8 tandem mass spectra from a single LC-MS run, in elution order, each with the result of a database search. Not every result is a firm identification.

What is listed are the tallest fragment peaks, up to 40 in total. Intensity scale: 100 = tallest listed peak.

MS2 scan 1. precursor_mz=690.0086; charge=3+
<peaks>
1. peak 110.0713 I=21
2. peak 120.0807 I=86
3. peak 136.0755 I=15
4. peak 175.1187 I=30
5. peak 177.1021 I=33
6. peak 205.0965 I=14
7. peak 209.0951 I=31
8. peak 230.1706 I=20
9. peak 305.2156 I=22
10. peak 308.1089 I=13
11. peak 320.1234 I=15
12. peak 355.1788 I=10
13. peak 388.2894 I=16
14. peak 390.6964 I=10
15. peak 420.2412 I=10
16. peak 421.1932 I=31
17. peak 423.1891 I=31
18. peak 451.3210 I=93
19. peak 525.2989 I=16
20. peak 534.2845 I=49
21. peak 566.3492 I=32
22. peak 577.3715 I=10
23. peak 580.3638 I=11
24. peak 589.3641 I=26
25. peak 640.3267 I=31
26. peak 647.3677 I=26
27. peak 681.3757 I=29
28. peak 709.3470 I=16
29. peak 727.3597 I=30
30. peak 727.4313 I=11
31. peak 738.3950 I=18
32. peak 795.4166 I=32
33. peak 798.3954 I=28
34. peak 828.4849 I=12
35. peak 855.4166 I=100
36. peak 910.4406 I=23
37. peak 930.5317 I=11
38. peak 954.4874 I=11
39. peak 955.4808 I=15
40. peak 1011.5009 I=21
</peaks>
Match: (+304.21)-GYDSAGVGFDGGN(+0.98)DK(+304.21) - 0.98
Annotation: 120.0807 -> imm(F), 136.0755 -> imm(Y), 177.1021 -> int. GF-CO, 205.0965 -> int. GF, 305.2156 -> whole tag, 320.1234 -> int. GFD, 451.3210 -> y1, 525.2989 -> b2, 566.3492 -> y2, 640.3267 -> b3, 681.3757 -> y3, 709.3470 -> b4-H2O, 727.3597 -> b4, 738.3950 -> y4, 795.4166 -> y5, 798.3954 -> b5, 855.4166 -> b6, 910.4406 -> y6, 954.4874 -> b7, 1011.5009 -> b8

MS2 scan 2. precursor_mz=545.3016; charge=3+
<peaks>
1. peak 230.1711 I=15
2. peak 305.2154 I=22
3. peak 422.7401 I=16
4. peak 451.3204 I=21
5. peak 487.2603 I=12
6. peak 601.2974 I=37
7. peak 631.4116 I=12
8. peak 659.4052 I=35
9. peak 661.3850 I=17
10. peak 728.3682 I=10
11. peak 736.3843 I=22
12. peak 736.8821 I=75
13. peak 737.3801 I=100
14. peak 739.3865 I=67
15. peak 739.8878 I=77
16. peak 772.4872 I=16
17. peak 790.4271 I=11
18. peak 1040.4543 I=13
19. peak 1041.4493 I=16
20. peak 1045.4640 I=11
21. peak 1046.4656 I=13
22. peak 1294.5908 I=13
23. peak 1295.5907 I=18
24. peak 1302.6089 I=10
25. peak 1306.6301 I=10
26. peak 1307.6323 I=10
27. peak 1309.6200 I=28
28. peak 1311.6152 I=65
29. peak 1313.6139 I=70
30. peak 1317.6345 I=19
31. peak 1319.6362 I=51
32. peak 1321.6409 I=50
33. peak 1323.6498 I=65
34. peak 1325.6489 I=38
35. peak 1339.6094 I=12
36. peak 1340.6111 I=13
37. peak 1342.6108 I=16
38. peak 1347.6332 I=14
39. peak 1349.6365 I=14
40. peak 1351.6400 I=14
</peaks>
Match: not identified

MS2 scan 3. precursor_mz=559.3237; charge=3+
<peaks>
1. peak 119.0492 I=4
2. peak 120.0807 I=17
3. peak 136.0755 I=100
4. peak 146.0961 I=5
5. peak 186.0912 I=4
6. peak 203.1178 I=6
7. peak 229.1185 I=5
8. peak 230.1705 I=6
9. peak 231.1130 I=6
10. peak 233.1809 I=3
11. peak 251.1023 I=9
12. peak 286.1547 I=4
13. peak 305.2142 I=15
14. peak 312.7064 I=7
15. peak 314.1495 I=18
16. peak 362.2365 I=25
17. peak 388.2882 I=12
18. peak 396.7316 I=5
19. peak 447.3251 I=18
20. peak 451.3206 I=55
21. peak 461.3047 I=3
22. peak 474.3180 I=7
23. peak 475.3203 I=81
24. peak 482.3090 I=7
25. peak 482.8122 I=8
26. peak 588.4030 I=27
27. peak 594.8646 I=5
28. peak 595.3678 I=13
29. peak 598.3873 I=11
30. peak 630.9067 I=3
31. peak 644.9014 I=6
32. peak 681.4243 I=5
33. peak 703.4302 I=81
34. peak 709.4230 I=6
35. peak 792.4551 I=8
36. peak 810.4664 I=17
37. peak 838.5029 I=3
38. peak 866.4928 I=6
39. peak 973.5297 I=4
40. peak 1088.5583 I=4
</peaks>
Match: (+304.21)-GLIDYET(-18.01)FK(+304.21) - 0.85
Annotation: 120.0807 -> imm(F), 136.0755 -> imm(Y), 203.1178 -> int. T(-18.01)F-CO, 229.1185 -> int. ID, 231.1130 -> int. T(-18.01)F, 305.2142 -> whole tag, 362.2365 -> b1, 396.7316 -> y4-H2O++, 447.3251 -> a2, 451.3206 -> y1, 475.3203 -> b2, 588.4030 -> b3, 598.3873 -> y2, 681.4243 -> y3, 703.4302 -> b4, 792.4551 -> y4-H2O, 810.4664 -> y4, 838.5029 -> a5, 866.4928 -> b5, 973.5297 -> y5, 1088.5583 -> y6

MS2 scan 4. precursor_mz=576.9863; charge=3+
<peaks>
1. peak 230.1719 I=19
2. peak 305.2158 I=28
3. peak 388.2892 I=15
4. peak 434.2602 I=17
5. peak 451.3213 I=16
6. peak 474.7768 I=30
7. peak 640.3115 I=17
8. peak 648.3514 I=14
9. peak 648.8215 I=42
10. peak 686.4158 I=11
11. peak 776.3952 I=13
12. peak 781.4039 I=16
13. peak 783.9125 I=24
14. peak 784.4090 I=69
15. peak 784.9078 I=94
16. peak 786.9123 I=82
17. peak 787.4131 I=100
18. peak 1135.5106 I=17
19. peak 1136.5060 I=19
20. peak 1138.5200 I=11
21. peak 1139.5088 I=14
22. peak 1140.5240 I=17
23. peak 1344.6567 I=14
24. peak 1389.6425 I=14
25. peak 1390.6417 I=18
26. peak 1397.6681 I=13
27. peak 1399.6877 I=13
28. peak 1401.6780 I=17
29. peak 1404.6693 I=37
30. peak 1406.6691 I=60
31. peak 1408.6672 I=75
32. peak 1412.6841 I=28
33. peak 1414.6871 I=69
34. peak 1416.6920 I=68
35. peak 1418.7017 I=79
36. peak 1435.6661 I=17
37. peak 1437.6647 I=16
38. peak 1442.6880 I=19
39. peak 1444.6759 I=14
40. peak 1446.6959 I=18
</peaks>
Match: not identified

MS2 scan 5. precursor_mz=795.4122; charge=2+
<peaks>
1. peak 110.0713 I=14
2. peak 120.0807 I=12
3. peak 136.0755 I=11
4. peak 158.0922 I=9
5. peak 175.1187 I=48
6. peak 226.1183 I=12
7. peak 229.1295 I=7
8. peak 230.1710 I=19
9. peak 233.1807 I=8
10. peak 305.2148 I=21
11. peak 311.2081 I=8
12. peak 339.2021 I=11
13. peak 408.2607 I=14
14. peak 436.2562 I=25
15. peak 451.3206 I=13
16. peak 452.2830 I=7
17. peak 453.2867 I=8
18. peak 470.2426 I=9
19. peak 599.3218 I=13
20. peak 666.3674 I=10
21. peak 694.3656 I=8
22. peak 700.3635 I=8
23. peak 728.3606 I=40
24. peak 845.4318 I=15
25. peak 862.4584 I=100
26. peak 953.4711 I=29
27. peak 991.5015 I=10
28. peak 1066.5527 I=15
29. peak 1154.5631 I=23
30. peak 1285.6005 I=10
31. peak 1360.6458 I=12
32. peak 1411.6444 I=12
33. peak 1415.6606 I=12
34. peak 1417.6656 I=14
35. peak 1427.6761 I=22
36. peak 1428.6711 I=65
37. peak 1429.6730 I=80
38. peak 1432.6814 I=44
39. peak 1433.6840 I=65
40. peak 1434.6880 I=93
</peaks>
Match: (+304.21)-MYEPAGLMFAR - 0.99
Annotation: 120.0807 -> imm(F), 136.0755 -> imm(Y), 158.0922 -> y1-NH3, 175.1187 -> y1, 226.1183 -> int. PAG, 229.1295 -> y2-NH3, 305.2148 -> whole tag, 339.2021 -> int. PAGL, 408.2607 -> a1, 436.2562 -> b1, 470.2426 -> int. PAGLM, 599.3218 -> b2, 694.3656 -> y6, 700.3635 -> a3, 728.3606 -> b3, 845.4318 -> y8-NH3, 862.4584 -> y8, 953.4711 -> b6, 991.5015 -> y9, 1066.5527 -> b7, 1154.5631 -> y10

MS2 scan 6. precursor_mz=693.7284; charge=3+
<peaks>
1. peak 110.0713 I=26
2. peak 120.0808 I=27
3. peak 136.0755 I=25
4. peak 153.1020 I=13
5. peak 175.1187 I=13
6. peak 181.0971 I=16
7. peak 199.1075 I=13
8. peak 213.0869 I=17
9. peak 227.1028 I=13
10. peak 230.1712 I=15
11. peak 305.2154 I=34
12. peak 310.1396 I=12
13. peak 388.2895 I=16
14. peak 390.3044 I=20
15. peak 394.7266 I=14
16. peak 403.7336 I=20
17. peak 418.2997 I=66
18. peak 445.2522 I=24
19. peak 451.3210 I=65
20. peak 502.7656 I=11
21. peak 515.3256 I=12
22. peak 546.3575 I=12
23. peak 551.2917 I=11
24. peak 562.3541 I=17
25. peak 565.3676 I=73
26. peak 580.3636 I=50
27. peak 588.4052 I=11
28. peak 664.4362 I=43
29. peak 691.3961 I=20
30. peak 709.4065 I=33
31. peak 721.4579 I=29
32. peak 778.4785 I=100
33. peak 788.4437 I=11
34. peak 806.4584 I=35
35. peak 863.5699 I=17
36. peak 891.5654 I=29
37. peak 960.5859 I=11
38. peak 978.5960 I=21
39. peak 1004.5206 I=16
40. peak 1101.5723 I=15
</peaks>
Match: (+304.21)-IFVGGLSPDT(-18.01)PEEK(+304.21) - 0.80; else (+304.21)-IFVGGLSPD(-18.01)TPEEK(+304.21) - 0.10
The fragments leave the site open.
Annotation under the best match: 120.0808 -> imm(F), 153.1020 -> int. T(-18.01)P-CO, 181.0971 -> int. T(-18.01)P, 199.1075 -> int. PE-CO, 213.0869 -> int. PD, 227.1028 -> int. PE, 305.2154 -> whole tag, 310.1396 -> int. T(-18.01)PE, 390.3044 -> a1, 394.7266 -> y4-H2O++, 403.7336 -> y4++, 418.2997 -> b1, 445.2522 -> y5++, 451.3210 -> y1, 502.7656 -> y6++, 551.2917 -> y7++, 562.3541 -> y2-H2O, 565.3676 -> b2, 580.3636 -> y2, 664.4362 -> b3, 691.3961 -> y3-H2O, 709.4065 -> y3, 721.4579 -> b4, 778.4785 -> b5, 788.4437 -> y4-H2O, 806.4584 -> y4, 863.5699 -> a6, 891.5654 -> b6, 960.5859 -> b7-H2O, 978.5960 -> b7, 1004.5206 -> y6, 1101.5723 -> y7

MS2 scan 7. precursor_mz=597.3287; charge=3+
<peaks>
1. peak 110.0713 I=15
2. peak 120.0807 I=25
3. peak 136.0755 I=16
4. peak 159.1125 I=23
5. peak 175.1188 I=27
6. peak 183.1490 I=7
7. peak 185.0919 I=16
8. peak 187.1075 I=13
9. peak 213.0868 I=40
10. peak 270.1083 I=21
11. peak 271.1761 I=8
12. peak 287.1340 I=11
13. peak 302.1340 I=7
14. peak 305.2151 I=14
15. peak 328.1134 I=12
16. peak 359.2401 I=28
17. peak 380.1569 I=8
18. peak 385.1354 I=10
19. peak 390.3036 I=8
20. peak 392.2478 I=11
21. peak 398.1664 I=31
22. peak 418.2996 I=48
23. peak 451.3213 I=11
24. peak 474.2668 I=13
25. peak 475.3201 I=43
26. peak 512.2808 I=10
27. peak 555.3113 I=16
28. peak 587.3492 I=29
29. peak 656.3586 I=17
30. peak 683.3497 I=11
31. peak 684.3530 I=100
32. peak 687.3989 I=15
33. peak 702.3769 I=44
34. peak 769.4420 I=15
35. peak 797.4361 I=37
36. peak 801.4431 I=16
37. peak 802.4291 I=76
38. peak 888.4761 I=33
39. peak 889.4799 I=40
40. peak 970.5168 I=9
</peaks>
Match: (+304.21)-LGPDDVSVDIDAIR as its M+1 isotope - 0.99
Annotation: 159.1125 -> int. VS-CO, 175.1188 -> y1, 185.0919 -> int. PD-CO, 187.1075 -> int. VS, 213.0868 -> int. PD, 270.1083 -> int. GPD, 271.1761 -> y2-NH3, 302.1340 -> int. DVS, 305.2151 -> whole tag, 328.1134 -> int. PDD, 359.2401 -> y3, 385.1354 -> int. GPDD, 390.3036 -> a1, 418.2996 -> b1, 474.2668 -> y4, 475.3201 -> b2, 587.3492 -> y5, 687.3989 -> b4, 702.3769 -> y6, 801.4431 -> y7, 802.4291 -> b5, 888.4761 -> y8, 889.4799 -> y8 13C, 970.5168 -> b7-H2O

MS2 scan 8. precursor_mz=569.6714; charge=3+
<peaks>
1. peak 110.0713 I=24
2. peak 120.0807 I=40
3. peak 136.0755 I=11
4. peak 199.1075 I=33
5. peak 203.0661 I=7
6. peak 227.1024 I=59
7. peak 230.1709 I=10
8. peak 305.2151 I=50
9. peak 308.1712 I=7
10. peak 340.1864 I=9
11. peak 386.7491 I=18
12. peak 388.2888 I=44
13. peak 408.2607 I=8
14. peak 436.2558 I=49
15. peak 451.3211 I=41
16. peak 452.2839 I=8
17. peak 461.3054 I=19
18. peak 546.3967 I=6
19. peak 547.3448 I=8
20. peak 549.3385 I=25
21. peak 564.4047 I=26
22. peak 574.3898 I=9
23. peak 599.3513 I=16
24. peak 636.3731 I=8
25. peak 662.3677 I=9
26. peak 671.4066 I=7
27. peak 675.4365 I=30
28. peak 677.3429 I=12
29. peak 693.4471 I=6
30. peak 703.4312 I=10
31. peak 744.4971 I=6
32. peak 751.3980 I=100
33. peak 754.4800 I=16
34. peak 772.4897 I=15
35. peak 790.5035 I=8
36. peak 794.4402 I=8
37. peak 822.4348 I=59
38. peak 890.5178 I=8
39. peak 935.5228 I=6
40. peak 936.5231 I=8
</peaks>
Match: unassigned

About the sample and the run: Taxon: Homo sapiens. The sample: material: cells. The enzyme used for digestion was trypsin. Fragmentation: HCD.